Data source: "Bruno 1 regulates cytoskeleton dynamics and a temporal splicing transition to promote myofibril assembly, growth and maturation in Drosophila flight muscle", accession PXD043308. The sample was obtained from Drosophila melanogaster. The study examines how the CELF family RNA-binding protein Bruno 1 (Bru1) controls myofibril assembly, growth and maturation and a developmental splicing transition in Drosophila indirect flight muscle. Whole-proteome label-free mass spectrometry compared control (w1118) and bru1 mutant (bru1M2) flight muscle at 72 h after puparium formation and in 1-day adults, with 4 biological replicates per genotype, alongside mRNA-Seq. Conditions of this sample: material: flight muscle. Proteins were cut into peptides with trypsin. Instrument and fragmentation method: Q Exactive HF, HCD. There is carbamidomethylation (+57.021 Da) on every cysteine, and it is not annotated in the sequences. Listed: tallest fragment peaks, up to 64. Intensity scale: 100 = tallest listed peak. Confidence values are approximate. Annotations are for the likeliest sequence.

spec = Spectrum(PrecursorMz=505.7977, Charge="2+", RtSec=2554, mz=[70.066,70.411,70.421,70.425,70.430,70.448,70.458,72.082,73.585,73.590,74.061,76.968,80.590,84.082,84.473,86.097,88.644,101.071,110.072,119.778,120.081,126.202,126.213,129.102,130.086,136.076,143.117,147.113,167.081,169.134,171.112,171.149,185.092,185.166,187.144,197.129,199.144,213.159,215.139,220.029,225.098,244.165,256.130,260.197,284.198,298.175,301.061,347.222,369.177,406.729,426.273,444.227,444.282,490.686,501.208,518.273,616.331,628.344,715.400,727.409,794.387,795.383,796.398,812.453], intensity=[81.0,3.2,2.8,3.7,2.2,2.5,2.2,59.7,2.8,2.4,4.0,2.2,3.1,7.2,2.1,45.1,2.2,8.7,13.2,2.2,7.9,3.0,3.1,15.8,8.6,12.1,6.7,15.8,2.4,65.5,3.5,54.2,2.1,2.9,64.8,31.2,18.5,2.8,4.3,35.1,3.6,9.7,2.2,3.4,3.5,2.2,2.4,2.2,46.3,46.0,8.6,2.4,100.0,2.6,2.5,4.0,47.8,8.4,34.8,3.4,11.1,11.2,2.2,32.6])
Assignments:
147.113	y1
260.197	y2
444.282	y4
616.331	y6
715.400	y7
812.453	y8
406.729	y8²⁺
199.144	b2
129.102	y1-H2O
130.086	y1-NH3
426.273	y4-H2O
171.149	a2
167.081	int. PS-H2O
169.134	int. VP-CO
185.092	int. PS
197.129	int. VP
298.175	int. PSL
369.177	int. PVGD
70.066	P immonium
72.082	V immonium
84.082	K-NH3 immonium
86.097	L/I immonium
Putative peptide: VVPVGDPSLK (very high)
Mods: none | Elemental formula: C46H79N11O14 | Error: +0.1 ppm | Intensity explained: 72% | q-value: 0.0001 | Protein's organism: Drosophila melanogaster | Order taken from the database: G5-D6, P7-S8